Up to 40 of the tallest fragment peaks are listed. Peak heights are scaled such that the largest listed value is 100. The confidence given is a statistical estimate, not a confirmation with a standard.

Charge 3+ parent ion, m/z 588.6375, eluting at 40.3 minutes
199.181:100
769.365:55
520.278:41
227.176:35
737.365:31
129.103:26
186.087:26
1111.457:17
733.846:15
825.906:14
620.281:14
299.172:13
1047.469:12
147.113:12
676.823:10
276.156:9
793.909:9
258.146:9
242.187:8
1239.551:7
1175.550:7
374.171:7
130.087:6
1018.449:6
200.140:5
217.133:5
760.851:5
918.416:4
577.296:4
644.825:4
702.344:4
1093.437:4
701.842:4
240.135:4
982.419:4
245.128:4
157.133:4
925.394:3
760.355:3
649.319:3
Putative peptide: LLANLKE(+57.02)M(+15.99)EEPFEK
Probability: 0.60
Could also be: LLANLKEM(+15.99)E(+57.02)EPFEK [0.10]
Too few site-determining ions to place the modification firmly.
Precursor neutral mass: 1762.891 Da
What each peak is for the leading candidate:
| m/z | ion |
|---|---|
| 129.103 | y1-H2O |
| 130.087 | y1-NH3 |
| 147.113 | y1 |
| 186.087 | internal-AN |
| 199.181 | a2 |
| 217.133 | internal-PF-CO |
| 227.176 | b2 |
| 242.187 | internal-LK |
| 245.128 | internal-PF |
| 258.146 | y2-H2O |
| 276.156 | y2 |
| 299.172 | internal-LAN |
| 374.171 | internal-EPF |
| 520.278 | y4 |
| 620.281 | y9^2+ |
| 644.825 | y10-CH4SO^2+ |
| 649.319 | y5 |
| 676.823 | y10^2+ |
| 701.842 | y11-CH4SO^2+ |
| 702.344 | y11-CH4SO^2+ iso1 |
| 733.846 | y11^2+ |
| 737.365 | y12-CH4SO^2+ |
| 760.355 | y6-H2O |
| 760.851 | y12-NH3^2+ |
| 769.365 | y12^2+ |
| 793.909 | y13-CH4SO^2+ |
| 825.906 | y13^2+ |
| 925.394 | y7 |
| 1047.469 | y8-CH4SO |
| 1093.437 | y8-H2O |
| 1111.457 | y8 |
| 1175.550 | y9-CH4SO |
| 1239.551 | y9 |

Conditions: The sample analysed here came from Homo sapiens. Protein cleavage by trypsin. The spectra come from Q Exactive, and fragmentation was by HCD.